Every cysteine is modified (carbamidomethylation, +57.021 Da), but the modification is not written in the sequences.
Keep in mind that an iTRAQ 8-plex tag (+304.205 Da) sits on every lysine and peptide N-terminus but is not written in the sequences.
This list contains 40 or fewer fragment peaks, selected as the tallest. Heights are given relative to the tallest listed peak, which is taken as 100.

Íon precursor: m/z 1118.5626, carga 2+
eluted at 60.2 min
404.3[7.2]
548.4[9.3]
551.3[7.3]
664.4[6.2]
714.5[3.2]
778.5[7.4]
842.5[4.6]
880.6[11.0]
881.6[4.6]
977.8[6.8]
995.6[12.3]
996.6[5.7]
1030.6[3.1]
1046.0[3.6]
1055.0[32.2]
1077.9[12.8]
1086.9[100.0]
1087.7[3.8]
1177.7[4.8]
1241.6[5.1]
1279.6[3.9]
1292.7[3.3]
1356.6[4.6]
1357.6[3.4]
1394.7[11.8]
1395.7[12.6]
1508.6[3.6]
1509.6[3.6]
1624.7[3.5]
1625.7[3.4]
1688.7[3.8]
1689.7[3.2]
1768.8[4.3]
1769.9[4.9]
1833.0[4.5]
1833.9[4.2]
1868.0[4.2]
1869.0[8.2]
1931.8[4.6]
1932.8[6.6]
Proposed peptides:
- VFITDDFHDM[Oxidation]M[Oxidation]PK (0.99)
Modifications: oxidation on M10 and oxidation on M11
Monoisotopic mass: 2235.1165 Da
Mass error: -2.6 ppm
Matched intensity: 38%
Neutral mass: 2235.111 Da
Stretches of unproven order: T4-D5, F7-H8, P12-K13
Peak annotations:
404.3 b1
548.4 y2
551.3 b2
664.4 b3
842.5 y4
880.6 b5
881.6 b5 iso1
995.6 b6
996.6 b6 iso1
1241.6 y7
1279.6 b8
1356.6 y8
1357.6 y8 iso1
1394.7 b9
1395.7 b9 iso1
1688.7 b11
1689.7 b11 iso1
1768.8 b12-NH3
1769.9 b12-NH3 iso1
1833.0 y12
1833.9 y12 iso1

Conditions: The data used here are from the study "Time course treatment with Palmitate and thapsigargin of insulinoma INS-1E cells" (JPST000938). The sample was obtained from Rattus rattus. Recorded for this sample: material: INS-1E insulinoma cells; strain: INS-1E. Cleavage enzyme: trypsin. Tandem mass spectra were obtained on LTQ Orbitrap Velos by means of CID fragmentation. MS2 resolution: low (0.5 m/z tolerance).